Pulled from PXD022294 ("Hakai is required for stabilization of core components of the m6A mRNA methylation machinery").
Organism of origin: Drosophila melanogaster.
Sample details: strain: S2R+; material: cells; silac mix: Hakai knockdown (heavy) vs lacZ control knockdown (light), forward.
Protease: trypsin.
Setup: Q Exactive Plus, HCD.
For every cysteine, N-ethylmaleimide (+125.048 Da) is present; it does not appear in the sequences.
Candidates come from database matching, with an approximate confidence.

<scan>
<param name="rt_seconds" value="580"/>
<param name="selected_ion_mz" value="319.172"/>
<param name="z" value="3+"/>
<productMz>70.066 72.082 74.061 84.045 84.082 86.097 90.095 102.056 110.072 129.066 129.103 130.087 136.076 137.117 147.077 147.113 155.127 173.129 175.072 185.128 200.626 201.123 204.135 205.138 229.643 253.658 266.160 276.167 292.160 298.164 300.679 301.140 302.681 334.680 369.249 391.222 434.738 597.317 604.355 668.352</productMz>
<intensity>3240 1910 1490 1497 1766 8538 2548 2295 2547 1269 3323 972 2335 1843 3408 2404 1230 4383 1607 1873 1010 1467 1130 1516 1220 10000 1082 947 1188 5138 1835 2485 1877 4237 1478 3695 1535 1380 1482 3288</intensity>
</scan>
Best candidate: SSIAEM(+15.99)K(+8.01)R(+10.01) (prob. 99%)
Chemical formula: C25[13C]12H68N6[15N]6O14S; Monoisotopic mass: 954.4923 Da; Intensity explained: 37%; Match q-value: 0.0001
Interpreted peaks: y1 (185.128), y4 (597.317), y5 (668.352), y5^2 (334.680), y6^2 (391.222), y7^2 (434.738), b2 (175.072), y5-64 (604.355), y5-64^2 (302.681), a2 (147.077), Imm-E-18 (84.045), Imm-L/I (86.097), Imm-E (102.056)